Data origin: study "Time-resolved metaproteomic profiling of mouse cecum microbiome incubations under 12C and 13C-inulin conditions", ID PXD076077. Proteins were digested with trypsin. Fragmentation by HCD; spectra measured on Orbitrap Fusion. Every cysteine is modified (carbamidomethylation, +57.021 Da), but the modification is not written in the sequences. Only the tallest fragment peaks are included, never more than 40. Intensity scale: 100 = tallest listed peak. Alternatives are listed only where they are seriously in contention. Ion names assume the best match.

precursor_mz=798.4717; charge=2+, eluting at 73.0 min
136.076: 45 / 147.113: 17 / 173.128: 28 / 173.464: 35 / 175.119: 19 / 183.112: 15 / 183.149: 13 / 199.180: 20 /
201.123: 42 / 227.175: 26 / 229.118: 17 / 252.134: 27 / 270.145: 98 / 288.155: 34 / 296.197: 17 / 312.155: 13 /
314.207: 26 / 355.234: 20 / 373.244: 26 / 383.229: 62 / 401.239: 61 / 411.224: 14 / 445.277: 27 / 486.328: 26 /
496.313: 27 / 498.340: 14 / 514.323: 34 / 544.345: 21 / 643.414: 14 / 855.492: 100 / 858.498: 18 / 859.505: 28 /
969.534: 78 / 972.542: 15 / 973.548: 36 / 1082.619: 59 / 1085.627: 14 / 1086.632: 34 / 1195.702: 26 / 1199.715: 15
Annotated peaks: y1 (147.113), y4 (445.277), y5 (544.345), y6 (643.414), y8 (855.492), y9 (969.534), y10 (1082.619), y11 (1195.702), b2 (201.123), b3 (288.155), b4 (401.239), b5 (514.323), y3-NH3 (314.207), b2-H2O (183.112), b3-H2O (270.145), b4-H2O (383.229), b5-H2O (496.313), a2 (173.128), a4 (373.244), a5 (486.328), int(LL-CO) (199.180), int(LL) (227.175), int(PDV) (312.155), int(PDVV) (411.224)
Top candidate: LSSLLINPDVVNALK
Estimated confidence: firm
Lower-ranked matches: none
Modified residues: none | Calculated mass: 1594.9294 Da | Bond coverage: 10 of 14 | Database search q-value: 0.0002 | Order taken from the database: L1-S2, P8-D9, N12-L14